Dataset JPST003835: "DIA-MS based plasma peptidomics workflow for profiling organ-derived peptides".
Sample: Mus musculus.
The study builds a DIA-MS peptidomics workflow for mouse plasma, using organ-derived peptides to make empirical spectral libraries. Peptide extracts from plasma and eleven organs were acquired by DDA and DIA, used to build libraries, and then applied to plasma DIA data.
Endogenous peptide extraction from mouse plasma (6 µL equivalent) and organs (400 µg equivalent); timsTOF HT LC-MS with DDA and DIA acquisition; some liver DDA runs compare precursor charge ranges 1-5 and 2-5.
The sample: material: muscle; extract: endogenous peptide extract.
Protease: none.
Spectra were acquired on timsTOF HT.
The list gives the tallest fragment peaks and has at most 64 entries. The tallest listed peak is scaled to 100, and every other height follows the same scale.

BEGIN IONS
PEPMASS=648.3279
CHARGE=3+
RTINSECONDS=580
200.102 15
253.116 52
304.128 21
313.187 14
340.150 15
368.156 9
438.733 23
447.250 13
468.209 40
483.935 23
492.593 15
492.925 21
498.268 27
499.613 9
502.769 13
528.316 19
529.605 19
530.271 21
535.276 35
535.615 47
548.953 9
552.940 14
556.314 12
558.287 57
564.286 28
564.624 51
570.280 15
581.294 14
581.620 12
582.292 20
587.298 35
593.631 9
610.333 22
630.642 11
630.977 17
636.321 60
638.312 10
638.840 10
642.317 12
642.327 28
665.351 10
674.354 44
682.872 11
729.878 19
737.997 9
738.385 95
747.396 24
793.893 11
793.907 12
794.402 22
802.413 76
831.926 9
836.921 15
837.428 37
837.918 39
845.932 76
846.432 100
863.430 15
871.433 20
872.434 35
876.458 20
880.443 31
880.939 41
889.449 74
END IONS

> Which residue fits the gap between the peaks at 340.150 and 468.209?
Observed 128.059, residue mass 128.059, matched to glutamine (Q).

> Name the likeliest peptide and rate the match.
AQLKSYGQQKSQQQSSF [confident]

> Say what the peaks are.
b2 = 200.102, y2 = 253.116, b3 = 313.187, y3 = 340.150, b8++ = 438.733, y4 = 468.209, b9++ = 502.769, b5 = 528.316, b10-NH3++ = 558.287, b11++ = 610.333, p-H2O+++ = 642.317, b12-H2O++ = 665.351, b12++ = 674.354, b13-NH3++ = 729.878, b13++ = 738.385, b14-NH3++ = 793.893, b14++ = 802.413, b15-H2O++ = 836.921, b15-NH3++ = 837.428, b15++ = 845.932, b15++ M+1 = 846.432, y15-H2O++ = 863.430, y15++ = 872.434, b8 = 876.458, b16-H2O++ = 880.443, b16-NH3++ = 880.939, b16++ = 889.449

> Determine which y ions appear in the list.
y2, y3, y4 and y15.

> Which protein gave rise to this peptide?
Svs2 protein (Semg1, Q3B802), residues 238 to 254; it is shared, with other genes numbering 1.